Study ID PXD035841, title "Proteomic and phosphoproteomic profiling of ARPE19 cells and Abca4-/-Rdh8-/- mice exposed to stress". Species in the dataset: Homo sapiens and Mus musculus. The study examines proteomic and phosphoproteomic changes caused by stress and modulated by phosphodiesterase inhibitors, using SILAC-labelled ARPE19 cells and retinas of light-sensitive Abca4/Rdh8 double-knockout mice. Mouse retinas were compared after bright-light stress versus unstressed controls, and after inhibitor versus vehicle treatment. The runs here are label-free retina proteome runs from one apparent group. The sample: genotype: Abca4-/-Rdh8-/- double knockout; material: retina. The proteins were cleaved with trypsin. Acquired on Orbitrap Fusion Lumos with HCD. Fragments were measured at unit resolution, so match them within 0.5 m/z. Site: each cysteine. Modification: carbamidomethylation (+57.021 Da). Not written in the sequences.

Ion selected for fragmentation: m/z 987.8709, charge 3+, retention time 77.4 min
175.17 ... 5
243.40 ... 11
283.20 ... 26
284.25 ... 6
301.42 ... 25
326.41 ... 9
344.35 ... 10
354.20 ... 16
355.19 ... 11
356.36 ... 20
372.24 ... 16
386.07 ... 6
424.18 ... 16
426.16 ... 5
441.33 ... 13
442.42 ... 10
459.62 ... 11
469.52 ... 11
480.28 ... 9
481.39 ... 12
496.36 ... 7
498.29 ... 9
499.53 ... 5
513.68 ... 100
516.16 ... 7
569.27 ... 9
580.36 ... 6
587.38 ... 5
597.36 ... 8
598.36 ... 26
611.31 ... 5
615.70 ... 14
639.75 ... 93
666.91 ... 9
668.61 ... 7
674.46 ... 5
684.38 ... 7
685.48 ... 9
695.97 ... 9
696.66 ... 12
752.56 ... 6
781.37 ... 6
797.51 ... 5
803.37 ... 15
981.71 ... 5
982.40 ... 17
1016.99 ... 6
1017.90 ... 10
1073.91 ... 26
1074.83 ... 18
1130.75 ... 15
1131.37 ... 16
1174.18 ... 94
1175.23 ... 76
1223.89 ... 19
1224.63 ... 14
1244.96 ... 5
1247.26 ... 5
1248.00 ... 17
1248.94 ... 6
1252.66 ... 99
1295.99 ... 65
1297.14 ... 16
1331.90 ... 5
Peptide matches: unidentified